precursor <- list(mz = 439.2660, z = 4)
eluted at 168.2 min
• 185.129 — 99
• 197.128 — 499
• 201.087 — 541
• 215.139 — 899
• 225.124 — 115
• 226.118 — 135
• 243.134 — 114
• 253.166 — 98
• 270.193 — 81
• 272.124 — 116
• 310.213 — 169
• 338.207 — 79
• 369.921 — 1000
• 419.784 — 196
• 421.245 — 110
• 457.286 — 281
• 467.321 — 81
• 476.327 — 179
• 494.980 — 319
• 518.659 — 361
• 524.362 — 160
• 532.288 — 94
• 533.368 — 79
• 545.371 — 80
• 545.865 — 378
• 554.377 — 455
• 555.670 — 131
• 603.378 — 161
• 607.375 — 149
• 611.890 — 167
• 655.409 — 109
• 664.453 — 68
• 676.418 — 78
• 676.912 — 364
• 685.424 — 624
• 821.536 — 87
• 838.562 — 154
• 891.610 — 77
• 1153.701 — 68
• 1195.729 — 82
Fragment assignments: y7 = 838.56 | y7^2 = 419.78 | y9^2 +LR = 554.38 | y9^3 = 369.92 | y10^2 +D = 611.89 | y11^2 +F = 685.42 | y11^3 = 457.29 | y12^3 +I = 494.98 | y13^3 +A = 518.66 | b2 +AE = 201.09 | b3 +A = 272.12 | y7-NH3 = 821.54 | y9-NH3^2 = 545.87 | y10-NH3^2 = 603.38 | y11-H2O^2 = 676.42 | y11-NH3^2 = 676.91 | int AI = 185.13 | int LR = 270.19 | int FDLR = 532.29 | int PLAIIR = 664.45
Best match: AEAIFDLRPLAIIRR
Estimated confidence: high
Other contenders: none in contention
PTMs: none | Elemental formula: C80H136N24O20 | Calculated mass: 1753.0363 Da | Precursor mass error: -0.8 ppm | Matched intensity: 62% | Bond coverage: 6 of 14 | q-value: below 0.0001 | Residues whose order the peaks leave open: A1-E2, L7-R8, P9-R15

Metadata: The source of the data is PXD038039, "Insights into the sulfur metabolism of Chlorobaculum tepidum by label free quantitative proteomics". The sample was prepared from Chlorobaculum tepidum TLS. For digestion, trypsin was used. Precursors were fragmented using HCD.